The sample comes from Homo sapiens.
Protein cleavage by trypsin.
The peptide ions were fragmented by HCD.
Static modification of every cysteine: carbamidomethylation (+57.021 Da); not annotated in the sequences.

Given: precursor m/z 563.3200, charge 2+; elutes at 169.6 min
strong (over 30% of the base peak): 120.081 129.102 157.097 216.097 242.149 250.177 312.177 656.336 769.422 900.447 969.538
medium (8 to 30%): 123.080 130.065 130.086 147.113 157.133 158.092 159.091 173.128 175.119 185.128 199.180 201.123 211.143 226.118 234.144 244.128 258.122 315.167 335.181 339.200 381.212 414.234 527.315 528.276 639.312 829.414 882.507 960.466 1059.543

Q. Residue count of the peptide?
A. It contains 9 residues.

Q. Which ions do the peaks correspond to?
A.
y(1) +K	147.113
y(2) +S	234.144
y(3) +F	381.212
y(4) +F	528.276
y(5) +Q	656.336
y(6) +I	769.422
y(7) +L	882.507
y(8) +S	969.538
b(1) +[+43.0058]-L	157.097
b(2) +S	244.128
y(1)-NH3	130.086
y(5)-NH3	639.312
b(2)-H2O	226.118
b(3)-H2O	339.200
a(1)	129.102
internal SL-CO	173.128
internal SL	201.123
internal IQ	242.149
imm F	120.081

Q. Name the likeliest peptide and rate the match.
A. [+43.0058]-LSLIQFFSK [probable]

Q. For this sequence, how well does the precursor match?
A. Expected m/z 563.3188; deviation +2.2 ppm.

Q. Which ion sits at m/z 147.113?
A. The ion y(1) gives the peak at m/z 147.113; it corresponds to the last residue (K), charge 1+.

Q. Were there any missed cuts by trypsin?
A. Missed sites: 0.

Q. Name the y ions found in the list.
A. y1, y2, y3, y4, y5, y6, y7 and y8.